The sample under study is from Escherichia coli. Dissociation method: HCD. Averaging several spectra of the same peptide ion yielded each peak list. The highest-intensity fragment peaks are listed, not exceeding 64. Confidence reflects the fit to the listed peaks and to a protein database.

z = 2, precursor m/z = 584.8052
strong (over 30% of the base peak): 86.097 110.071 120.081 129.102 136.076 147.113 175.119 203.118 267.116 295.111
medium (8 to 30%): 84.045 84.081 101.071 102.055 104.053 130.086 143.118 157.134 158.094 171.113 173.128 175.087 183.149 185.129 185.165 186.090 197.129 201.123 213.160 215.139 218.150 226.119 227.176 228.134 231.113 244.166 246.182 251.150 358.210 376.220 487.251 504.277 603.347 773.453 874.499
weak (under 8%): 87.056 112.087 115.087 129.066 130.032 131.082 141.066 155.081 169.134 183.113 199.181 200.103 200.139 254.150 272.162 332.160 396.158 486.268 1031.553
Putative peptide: M[Oxidation]FTGIVQGTAK
Confidence in the match: 0.99
Other contenders: none
Mods: oxidation on M1 | Chemical formula: C51H85N13O16S | Calculated monoisotopic mass: 1167.5958 Da | Bond coverage: 7 of 10 | Species: Escherichia coli | Residues the ladder does not order: M1-F2, G4-I5, G8-T9
Marked peaks: 147.113 (y1) | 218.150 (y2) | 376.220 (y4) | 504.277 (y5) | 603.347 (y6) | 773.453 (y8) | 874.499 (y9) | 295.111 (b2) | 396.158 (b3) | 129.102 (y1-18) | 130.086 (y1-17) | 200.139 (y2-18) | 201.123 (y2-17) | 358.210 (y4-18) | 486.268 (y5-18) | 487.251 (y5-17) | 231.113 (b2-64) | 332.160 (b3-64) | 267.116 (a2) | 143.118 (internal GI-28) | 158.094 (internal QG-28) | 171.113 (internal GI) | 185.165 (internal IV-28) | 186.090 (internal QG) | 213.160 (internal IV) | 228.134 (internal VQ) | 254.150 (internal TGI-18) | 272.162 (internal TGI) | 84.045 (imm. Q-17) | 84.081 (imm. K-17) | 86.097 (imm. L/I) | 101.071 (imm. Q) | 104.053 (imm. M) | 120.081 (imm. F)